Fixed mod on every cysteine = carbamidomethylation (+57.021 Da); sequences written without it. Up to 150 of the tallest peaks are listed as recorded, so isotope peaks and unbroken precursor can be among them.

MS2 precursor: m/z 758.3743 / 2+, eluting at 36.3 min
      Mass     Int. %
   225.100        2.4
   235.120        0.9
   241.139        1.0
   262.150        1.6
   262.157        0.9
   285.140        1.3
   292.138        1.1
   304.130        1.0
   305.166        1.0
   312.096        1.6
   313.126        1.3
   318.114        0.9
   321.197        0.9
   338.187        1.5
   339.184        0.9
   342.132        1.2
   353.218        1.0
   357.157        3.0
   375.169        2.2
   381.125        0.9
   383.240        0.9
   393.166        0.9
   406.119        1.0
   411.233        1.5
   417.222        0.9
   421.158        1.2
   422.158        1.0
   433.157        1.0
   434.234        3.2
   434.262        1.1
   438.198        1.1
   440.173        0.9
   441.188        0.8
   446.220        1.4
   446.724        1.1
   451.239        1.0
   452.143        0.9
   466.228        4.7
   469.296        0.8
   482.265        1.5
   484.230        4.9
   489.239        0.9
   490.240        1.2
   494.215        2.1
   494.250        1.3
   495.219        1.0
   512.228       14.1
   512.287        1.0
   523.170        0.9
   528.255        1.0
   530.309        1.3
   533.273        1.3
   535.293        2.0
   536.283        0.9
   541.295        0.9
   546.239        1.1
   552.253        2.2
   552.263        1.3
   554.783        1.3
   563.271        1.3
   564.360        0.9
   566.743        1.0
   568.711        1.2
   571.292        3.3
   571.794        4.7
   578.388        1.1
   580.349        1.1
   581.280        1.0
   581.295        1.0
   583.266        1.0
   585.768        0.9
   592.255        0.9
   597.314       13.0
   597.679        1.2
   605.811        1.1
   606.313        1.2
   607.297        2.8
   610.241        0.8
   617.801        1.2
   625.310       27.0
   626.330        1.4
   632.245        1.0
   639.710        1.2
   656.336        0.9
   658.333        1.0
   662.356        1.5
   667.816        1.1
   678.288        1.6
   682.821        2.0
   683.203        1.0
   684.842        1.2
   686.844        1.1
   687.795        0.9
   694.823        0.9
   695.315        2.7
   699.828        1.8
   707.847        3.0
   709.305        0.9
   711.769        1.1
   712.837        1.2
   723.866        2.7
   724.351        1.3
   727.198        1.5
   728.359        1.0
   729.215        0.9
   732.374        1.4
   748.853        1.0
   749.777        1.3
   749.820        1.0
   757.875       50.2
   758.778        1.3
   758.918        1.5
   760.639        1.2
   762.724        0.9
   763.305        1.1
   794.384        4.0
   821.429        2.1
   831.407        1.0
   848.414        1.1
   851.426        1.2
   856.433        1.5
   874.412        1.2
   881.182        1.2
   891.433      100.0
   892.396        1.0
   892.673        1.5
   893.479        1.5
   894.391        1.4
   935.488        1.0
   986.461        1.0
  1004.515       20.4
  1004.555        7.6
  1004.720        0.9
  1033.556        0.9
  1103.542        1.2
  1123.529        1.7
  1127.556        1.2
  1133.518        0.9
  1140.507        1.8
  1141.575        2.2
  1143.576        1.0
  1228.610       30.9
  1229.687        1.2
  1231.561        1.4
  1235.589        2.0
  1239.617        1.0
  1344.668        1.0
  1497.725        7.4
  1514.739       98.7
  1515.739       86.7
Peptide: TWSHLPVCTSATR (confident, 99%)
Molecular formula: C65H102N20O20S
Bonds covered: 8 of 12
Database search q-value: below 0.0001
Interpreted peaks: internal SH = 225.100, b3-H2O+ = 357.157, b3+ = 375.169, y4+ = 434.234, y8++ = 446.220, y8++ isotope = 446.724, a4+ = 484.230, b4-H2O+ = 494.215, y9-NH3++ = 494.250, b4-H2O+ isotope = 495.219, b4+ = 512.228, y10++ = 571.292, y10++ isotope = 571.794, a5+ = 597.314, y11-H2O++ = 605.811, y11-H2O++ isotope = 606.313, b5-H2O+ = 607.297, b5+ = 625.310, y6-NH3+ = 678.288, y6+ = 695.315, y12++ = 707.847, y7+ = 794.384, b7+ = 821.429, y8-NH3+ = 874.412, y8+ = 891.433, y9+ = 1004.515, y10+ = 1141.575, y11+ = 1228.610, p+ = 1515.739

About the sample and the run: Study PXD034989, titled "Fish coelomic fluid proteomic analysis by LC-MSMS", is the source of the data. Proteins were cut into peptides with trypsin. The mass spectrometer was timsTOF Pro.